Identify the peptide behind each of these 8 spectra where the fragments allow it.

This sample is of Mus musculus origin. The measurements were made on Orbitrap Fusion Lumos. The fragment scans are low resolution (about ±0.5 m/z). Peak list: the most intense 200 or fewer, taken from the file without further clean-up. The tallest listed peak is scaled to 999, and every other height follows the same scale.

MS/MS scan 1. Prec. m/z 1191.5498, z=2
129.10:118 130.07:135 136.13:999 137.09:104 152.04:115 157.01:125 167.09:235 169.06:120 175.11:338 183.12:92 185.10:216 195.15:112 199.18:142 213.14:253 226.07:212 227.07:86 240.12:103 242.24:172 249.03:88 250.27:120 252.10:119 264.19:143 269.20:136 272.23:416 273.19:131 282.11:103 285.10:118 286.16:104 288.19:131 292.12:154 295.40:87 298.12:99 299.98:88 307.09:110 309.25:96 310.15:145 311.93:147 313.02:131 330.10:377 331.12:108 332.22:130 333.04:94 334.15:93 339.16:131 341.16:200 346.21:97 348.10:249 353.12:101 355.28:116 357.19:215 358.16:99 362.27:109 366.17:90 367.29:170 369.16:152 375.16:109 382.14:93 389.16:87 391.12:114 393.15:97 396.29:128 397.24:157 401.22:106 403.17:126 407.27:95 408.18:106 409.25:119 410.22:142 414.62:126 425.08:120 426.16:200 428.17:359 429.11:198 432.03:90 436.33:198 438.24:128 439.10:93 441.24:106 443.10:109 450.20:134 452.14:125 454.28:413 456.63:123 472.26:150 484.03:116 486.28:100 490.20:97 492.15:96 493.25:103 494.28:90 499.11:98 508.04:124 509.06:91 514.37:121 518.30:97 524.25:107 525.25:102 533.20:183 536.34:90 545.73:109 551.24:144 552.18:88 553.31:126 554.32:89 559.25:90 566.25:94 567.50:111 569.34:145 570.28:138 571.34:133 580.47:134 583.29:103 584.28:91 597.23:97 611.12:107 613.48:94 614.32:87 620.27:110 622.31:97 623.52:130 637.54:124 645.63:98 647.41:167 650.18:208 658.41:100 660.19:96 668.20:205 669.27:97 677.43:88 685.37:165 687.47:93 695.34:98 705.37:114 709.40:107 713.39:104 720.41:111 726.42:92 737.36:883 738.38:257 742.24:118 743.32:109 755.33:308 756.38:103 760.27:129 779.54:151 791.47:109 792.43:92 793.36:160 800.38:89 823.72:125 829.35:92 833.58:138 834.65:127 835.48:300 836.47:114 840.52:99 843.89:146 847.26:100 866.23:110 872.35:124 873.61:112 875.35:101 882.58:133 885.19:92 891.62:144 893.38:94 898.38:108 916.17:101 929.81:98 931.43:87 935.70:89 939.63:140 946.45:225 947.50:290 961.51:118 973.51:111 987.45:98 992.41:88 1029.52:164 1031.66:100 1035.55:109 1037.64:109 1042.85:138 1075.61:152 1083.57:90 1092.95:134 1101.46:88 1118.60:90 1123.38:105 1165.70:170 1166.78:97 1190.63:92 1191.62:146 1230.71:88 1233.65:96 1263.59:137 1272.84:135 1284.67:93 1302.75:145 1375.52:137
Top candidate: DPPSATVSPGPIPESDPADLS(+79.97)PR (95%)
Error: +2.6 ppm
Share of listed intensity explained: 14%
Protein match: Protein MTSS 1 (Mtss1, Q8R1S4)
Protein positions: 705-727
Identified fragments: 175.11 [y1+ +R]; 272.23 [y2+ +P]; 835.48 [y7+]; 1263.59 [y11+]; 213.14 [b2+ +DP]; 310.15 [b3+ +P]; 397.24 [b4+ +S]; 755.33 [b8+]; 341.16 [y3-H3PO4+]; 454.28 [y4-H3PO4+]; 195.15 [b2-H2O+]; 292.12 [b3-H2O+]; 450.20 [b5-H2O+]; 551.24 [b6-H2O+]; 185.10 [a2+]; 282.11 [a3+]; 569.34 [b6+ or y5-H3PO4+]; 756.38 [b8+ isotope]; 836.47 [y7+ isotope]

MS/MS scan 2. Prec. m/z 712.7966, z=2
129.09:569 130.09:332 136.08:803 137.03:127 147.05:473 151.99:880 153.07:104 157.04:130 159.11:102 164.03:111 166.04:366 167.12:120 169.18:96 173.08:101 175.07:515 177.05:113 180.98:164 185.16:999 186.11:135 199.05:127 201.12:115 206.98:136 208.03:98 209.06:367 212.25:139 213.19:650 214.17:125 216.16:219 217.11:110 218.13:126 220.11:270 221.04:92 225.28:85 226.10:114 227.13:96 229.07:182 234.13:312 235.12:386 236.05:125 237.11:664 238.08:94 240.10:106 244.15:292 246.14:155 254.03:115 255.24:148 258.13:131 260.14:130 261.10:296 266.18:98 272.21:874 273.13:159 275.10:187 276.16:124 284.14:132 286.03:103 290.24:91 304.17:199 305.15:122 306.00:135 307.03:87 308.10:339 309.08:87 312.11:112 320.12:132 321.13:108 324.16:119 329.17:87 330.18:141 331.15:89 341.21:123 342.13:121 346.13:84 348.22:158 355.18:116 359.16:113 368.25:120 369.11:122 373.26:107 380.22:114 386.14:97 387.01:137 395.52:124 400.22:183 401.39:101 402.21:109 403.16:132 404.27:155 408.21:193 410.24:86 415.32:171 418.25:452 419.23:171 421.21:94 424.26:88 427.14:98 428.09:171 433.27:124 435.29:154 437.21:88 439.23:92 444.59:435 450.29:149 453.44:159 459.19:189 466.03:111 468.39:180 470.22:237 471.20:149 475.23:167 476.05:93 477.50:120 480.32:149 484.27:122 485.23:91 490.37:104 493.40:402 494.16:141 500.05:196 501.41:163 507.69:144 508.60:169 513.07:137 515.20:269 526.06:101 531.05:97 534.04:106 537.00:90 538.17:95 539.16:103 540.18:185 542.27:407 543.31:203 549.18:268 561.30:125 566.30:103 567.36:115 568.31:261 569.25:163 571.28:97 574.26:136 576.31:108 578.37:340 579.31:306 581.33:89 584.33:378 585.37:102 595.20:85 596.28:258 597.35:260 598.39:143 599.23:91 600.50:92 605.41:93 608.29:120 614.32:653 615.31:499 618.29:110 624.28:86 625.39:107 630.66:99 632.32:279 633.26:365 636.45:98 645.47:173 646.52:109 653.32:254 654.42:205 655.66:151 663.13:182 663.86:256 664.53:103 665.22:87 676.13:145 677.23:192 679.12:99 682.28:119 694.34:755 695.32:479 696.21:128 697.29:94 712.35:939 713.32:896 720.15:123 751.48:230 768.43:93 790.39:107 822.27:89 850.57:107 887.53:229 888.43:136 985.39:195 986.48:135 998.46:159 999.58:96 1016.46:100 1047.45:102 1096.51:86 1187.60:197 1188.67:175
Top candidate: LVEPHS(+79.97)PS(+79.97)PSSK (98%)
Error: +0.0 ppm
Share of listed intensity explained: 13%
Protein match: Zinc finger protein 609 (Znf609, Q8BZ47)
Protein positions: 570-581
Identified fragments: 147.05 [y1+ +K]; 234.13 [y2+ +S]; 418.25 [y4+ +PS]; 682.28 [y6+ +PS(+79.97)]; 542.27 [y9++ +PHS(+79.97)]; 213.19 [b2+ +LV]; 439.23 [b4+ +EP]; 576.31 [b5+ +H]; 129.09 [y1-H2O+]; 584.33 [y6-H3PO4+]; 985.39 [y9-H3PO4+]; 324.16 [b3-H2O+]; 421.21 [b4-H2O+]; 185.16 [a2+]; 419.23 [y4+ isotope]

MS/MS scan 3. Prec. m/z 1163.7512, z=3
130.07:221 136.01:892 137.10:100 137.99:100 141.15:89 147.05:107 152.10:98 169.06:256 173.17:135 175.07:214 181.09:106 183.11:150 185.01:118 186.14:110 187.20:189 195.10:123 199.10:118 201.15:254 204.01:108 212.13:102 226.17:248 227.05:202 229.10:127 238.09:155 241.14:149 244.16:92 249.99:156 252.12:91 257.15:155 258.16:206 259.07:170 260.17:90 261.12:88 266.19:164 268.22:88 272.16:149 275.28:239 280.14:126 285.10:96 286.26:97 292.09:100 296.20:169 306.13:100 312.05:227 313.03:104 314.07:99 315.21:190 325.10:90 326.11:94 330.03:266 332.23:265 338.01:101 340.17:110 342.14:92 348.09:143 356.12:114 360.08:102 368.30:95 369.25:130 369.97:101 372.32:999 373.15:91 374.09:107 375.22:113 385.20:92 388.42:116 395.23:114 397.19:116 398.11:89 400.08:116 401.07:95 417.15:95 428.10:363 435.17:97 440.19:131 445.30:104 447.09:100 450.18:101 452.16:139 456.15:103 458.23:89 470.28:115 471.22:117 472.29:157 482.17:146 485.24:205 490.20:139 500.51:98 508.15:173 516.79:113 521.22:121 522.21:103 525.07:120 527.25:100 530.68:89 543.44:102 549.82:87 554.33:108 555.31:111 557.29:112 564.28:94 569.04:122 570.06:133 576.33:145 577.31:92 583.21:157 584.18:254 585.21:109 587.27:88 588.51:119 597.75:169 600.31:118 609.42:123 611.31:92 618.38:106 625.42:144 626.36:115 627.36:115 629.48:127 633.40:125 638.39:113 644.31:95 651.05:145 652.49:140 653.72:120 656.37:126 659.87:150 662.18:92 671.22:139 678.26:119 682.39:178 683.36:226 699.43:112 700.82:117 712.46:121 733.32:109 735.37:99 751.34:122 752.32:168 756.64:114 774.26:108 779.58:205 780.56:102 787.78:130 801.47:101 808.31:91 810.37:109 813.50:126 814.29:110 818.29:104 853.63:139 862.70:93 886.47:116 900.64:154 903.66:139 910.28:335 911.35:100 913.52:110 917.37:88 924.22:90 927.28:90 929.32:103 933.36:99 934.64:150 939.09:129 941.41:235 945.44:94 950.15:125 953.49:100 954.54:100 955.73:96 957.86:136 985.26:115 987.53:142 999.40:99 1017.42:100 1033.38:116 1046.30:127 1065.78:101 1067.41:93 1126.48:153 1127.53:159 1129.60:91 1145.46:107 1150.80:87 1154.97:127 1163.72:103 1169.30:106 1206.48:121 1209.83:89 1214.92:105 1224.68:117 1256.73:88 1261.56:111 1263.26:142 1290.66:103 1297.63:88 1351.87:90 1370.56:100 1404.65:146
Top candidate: no confident match

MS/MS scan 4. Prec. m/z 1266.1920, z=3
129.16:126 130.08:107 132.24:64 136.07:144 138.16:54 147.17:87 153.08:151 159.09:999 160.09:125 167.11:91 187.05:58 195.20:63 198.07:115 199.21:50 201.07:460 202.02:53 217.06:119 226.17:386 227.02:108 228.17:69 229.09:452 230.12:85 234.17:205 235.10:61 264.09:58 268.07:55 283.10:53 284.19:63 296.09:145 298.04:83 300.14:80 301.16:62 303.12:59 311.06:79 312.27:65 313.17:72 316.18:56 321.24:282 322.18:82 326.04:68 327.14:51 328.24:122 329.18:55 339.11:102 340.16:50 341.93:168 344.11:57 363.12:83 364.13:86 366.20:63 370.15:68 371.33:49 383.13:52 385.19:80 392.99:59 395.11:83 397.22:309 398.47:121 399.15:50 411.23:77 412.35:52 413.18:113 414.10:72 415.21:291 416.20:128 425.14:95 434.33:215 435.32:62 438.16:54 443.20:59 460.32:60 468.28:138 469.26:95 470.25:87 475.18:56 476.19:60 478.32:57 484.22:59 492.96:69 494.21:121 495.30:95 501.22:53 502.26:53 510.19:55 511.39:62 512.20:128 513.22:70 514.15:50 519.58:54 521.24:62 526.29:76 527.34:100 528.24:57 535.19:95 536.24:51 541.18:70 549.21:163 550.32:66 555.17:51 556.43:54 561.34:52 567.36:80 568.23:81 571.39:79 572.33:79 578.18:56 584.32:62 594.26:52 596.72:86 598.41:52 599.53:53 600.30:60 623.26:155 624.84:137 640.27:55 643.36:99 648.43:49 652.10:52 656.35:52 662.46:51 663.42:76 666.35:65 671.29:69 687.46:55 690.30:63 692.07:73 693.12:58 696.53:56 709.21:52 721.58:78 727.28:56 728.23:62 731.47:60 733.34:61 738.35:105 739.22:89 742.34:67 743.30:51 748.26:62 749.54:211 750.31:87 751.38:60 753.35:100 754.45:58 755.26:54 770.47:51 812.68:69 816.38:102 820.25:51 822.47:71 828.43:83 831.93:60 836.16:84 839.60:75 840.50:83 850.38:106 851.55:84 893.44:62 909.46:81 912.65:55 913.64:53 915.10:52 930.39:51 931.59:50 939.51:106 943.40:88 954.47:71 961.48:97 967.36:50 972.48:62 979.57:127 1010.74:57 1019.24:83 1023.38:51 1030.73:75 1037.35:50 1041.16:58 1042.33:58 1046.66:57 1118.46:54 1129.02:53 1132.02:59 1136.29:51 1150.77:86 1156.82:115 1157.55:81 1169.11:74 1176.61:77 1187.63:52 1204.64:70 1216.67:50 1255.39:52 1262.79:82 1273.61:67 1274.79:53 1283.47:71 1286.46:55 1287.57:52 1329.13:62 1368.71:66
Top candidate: unassigned

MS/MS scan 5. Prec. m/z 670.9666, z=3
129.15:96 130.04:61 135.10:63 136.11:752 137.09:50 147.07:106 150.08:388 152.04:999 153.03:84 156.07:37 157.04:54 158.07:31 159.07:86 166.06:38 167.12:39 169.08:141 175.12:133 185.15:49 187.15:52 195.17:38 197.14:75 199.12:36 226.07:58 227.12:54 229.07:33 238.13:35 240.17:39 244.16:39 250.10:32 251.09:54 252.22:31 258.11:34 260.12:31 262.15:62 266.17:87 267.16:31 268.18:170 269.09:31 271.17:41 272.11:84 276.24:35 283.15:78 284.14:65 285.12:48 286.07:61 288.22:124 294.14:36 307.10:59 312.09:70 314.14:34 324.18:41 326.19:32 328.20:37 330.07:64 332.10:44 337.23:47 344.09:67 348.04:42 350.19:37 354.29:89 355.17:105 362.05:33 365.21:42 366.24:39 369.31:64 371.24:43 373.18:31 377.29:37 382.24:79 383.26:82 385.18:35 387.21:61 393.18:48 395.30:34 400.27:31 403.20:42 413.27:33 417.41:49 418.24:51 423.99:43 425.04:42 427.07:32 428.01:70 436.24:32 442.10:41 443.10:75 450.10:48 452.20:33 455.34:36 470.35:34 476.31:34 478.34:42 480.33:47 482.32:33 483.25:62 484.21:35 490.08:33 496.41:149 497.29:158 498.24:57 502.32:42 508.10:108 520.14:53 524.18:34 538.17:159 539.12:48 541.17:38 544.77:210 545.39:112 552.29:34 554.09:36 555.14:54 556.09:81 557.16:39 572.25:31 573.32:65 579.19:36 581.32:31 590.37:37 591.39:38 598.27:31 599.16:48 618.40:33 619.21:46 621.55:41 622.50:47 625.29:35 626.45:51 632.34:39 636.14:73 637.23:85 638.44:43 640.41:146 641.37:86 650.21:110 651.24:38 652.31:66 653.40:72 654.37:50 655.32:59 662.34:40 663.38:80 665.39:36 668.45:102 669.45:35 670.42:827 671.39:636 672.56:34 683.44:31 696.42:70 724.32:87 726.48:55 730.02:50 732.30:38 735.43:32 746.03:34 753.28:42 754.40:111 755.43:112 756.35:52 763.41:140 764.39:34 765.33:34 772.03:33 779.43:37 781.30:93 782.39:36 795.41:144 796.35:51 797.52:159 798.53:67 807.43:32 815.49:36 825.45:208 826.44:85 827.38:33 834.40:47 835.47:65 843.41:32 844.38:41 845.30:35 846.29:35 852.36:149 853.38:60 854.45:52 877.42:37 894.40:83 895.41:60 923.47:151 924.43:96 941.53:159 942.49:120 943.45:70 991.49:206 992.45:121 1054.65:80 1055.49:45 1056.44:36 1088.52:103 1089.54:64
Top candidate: RQS(+79.97)ESIAAPPVASEDMDK (70%); RQSES(+79.97)IAAPPVASEDMDK (30%)
Protein match: DmX-like protein 2 (Dmxl2, Q8BPN8)
Protein positions: 2392-2409
Identified fragments (top candidate): 147.07 [y1+ +K]; 262.15 [y2+ +D]; 508.10 [y4+ +DM]; 637.23 [y5+ +E]; 724.32 [y6+ +S]; 795.41 [y7+ +A]; 894.40 [y8+ +V]; 991.49 [y9+ +P]; 496.41 [y9++]; 1088.52 [y10+ +P]; 544.77 [y10++]; 452.20 [b3+ +RQS(+79.97)]; 581.32 [b4+ +E]; 668.45 [b5+ +S]; 781.30 [b6+ +I]; 852.36 [b7+ +A]; 923.47 [b8+ +A]; 268.18 [b2-NH3+]; 354.29 [b3-H3PO4+]; 650.21 [b5-H2O+]; 763.41 [b6-H2O+]; 754.40 [b7-H3PO4+]; 825.45 [b8-H3PO4+]; 129.15 [a1+ or y1-H2O+]; 669.45 [b5+ isotope]; 782.39 [b6+ isotope]; 796.35 [y7+ isotope]; 853.38 [b7+ isotope]; 895.41 [y8+ isotope]; 924.43 [b8+ isotope]; 992.45 [y9+ isotope]; 1089.54 [y10+ isotope]

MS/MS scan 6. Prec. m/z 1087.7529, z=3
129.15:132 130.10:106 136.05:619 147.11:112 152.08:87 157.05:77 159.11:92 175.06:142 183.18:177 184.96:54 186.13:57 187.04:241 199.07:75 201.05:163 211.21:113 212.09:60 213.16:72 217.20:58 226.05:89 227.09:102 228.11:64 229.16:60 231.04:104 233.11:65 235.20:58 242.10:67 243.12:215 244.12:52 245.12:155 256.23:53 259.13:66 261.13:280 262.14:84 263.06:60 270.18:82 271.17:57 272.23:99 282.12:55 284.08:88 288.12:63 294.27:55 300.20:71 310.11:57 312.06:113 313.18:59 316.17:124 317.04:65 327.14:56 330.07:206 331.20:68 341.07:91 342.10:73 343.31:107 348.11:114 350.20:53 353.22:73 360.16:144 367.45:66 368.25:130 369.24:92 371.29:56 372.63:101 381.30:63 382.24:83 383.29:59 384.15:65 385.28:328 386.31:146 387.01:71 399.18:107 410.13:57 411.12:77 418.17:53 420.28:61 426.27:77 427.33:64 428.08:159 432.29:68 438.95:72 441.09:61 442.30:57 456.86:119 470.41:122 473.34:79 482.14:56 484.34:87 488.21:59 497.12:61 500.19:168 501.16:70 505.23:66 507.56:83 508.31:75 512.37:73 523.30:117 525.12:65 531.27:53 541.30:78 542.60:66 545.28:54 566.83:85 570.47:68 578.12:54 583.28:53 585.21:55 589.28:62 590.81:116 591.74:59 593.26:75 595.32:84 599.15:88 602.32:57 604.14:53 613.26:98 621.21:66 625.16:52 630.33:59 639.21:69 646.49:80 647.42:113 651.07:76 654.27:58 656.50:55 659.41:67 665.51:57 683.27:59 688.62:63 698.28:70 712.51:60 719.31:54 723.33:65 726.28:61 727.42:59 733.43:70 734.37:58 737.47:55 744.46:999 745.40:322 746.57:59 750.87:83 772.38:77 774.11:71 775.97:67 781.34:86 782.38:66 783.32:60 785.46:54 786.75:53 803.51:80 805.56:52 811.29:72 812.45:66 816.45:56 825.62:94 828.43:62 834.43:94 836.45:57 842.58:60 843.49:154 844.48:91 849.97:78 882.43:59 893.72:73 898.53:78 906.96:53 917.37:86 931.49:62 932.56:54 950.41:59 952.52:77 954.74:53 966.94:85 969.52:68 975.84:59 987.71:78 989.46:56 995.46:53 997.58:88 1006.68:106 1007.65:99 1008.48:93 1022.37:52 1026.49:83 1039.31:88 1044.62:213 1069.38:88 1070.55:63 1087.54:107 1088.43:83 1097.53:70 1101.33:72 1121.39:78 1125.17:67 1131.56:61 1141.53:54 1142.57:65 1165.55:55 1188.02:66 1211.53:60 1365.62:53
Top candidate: unidentified

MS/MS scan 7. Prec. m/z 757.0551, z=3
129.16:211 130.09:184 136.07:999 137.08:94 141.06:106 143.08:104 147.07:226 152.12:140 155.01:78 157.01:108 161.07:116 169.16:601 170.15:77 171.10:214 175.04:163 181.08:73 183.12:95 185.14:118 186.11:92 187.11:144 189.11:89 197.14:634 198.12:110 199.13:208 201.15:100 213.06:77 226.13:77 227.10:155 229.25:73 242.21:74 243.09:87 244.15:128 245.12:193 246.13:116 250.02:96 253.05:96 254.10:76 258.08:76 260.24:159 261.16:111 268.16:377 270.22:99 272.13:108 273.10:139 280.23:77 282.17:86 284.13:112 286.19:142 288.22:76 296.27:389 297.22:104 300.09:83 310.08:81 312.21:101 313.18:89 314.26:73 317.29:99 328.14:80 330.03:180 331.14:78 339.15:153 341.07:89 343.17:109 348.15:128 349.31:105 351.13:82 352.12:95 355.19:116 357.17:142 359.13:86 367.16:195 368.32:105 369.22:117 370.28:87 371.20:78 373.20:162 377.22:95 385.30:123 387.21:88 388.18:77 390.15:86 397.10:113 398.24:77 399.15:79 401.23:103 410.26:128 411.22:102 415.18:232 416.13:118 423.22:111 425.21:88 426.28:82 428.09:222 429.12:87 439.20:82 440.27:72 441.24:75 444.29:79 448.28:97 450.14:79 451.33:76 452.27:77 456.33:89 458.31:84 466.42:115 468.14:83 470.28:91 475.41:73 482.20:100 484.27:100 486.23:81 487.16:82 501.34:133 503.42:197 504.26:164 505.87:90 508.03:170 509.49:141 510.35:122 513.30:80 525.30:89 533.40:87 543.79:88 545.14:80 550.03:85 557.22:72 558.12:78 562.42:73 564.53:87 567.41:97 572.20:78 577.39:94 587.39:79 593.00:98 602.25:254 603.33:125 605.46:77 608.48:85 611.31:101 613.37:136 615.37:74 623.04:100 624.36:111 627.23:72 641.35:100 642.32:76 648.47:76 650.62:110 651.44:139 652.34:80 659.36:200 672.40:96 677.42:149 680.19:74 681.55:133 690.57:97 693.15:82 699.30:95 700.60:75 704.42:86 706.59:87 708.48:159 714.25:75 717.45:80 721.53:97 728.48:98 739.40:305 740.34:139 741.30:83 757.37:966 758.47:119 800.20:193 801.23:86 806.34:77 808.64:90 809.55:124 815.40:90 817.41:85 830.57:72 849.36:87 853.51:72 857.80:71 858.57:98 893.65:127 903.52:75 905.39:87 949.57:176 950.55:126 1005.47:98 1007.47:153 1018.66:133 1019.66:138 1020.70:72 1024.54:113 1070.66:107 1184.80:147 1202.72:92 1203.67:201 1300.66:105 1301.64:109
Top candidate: TSPVVAPTSEPSS(+79.97)PLHTQLLK (90%); TSPVVAPTSEPS(+79.97)SPLHTQLLK (5%)
Error: +1.4 ppm
Share of listed intensity explained: 15%
Protein match: SLIT-ROBO Rho GTPase-activating protein 2 (Srgap2, Q91Z67)
Protein positions: 982-1002
Identified fragments (top candidate): 147.07 [y1+ +K]; 260.24 [y2+ +L]; 373.20 [y3+ +L]; 501.34 [y4+ +Q]; 739.40 [y6+ +HT]; 949.57 [y8+ +PL]; 475.41 [y8++]; 1203.67 [y10+ +SS(+79.97)]; 1300.66 [y11+ +P]; 809.55 [y14++ +TSE]; 857.80 [y15++ +P]; 893.65 [y16++ +A]; 189.11 [b2+ +TS]; 286.19 [b3+ +P]; 484.27 [b5+ +VV]; 577.39 [b12++]; 1005.47 [b19++]; 355.19 [y3-H2O+]; 268.16 [b3-H2O+]; 367.16 [b4-H2O+]; 161.07 [a2+]; 258.08 [a3+]; 602.25 [y5+ or y10++]; 740.34 [y6+ isotope]; 950.55 [y8+ isotope]

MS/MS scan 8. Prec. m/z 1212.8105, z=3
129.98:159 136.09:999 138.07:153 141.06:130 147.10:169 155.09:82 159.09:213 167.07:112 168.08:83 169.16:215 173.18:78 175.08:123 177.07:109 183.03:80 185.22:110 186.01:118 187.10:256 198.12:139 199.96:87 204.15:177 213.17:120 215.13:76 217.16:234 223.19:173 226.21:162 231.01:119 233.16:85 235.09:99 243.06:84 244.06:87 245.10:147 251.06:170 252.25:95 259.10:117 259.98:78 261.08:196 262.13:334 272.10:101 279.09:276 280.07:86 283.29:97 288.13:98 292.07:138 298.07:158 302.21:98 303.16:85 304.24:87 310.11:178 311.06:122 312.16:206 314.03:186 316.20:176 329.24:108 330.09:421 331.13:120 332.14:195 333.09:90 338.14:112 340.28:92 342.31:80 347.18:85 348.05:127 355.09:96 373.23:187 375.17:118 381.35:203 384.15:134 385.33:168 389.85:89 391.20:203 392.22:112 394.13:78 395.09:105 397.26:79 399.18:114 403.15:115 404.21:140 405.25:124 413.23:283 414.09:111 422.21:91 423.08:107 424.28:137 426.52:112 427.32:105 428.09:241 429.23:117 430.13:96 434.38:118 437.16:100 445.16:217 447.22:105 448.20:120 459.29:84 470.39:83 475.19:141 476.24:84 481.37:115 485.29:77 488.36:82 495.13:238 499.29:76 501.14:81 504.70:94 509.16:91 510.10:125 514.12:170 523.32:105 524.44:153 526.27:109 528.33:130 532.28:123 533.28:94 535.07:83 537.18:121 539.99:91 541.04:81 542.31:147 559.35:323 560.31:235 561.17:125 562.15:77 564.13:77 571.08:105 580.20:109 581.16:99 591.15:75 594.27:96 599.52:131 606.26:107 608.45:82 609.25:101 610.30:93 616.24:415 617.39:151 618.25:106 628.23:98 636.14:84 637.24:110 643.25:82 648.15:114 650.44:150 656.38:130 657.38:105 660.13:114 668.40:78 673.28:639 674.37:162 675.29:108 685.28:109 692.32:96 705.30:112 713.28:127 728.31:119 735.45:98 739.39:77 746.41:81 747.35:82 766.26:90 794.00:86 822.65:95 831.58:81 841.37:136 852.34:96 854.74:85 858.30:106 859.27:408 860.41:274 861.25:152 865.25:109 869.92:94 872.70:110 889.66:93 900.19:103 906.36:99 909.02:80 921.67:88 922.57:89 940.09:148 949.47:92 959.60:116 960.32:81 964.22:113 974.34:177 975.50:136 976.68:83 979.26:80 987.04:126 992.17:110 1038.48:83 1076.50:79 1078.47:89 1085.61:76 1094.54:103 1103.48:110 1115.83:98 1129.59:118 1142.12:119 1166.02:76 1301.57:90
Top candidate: unassigned